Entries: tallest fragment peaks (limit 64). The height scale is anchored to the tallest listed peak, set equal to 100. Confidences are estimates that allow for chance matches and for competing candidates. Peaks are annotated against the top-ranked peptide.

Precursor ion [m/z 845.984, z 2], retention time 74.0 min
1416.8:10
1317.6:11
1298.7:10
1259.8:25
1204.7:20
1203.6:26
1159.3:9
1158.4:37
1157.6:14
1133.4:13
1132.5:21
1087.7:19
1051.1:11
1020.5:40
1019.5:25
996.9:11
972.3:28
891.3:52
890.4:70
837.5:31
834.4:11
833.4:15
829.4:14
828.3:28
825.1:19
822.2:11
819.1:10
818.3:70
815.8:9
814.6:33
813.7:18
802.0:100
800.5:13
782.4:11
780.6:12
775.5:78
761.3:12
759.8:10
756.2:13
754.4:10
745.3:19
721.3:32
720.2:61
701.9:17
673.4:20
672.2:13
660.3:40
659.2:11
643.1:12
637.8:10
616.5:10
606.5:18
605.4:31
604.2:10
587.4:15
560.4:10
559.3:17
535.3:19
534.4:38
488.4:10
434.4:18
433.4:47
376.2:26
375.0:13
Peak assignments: 376.2 = y1, 433.4 = y2, 534.4 = y3, 605.4 = y4, 720.2 = y5, 833.4 = y6, 890.4 = y7, 1019.5 = y8, 1132.5 = y9, 1203.6 = y10, 375.0 = b3, 488.4 = b4, 559.3 = b5, 672.2 = b6, 1157.6 = b11, 587.4 = y4-H2O, 1298.7 = b13-NH3 or y11-H2O, 434.4 = y2 13C, 721.3 = y5 13C, 834.4 = y6 13C, 1133.4 = y9 13C, 1204.7 = y10 13C
Ranked matches:
1) FQVIAIEGLDATGK[TMT6plex], 0.99
Modifications: a TMT 6/10/11-plex tag on K14; Matched intensity: 37%; Protein match: UMP-CMP kinase 2, mitochondrial (Cmpk2, Q3U5Q7); Position in protein: 252-265; Order not fixed by the main ion series: F1-V3

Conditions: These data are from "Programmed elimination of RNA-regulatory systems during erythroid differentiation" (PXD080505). Organisms in this study: Homo sapiens and Mus musculus. Recorded for this sample: material: sorted blood reticulocytes; method: TMT multiplexed, SPS-MS3 with FAIMS; fraction: BPRP fraction 04. Proteins were subjected to digestion with trypsin. MS/MS fragmentation: CID. Fragment m/z values are accurate only to about 0.5.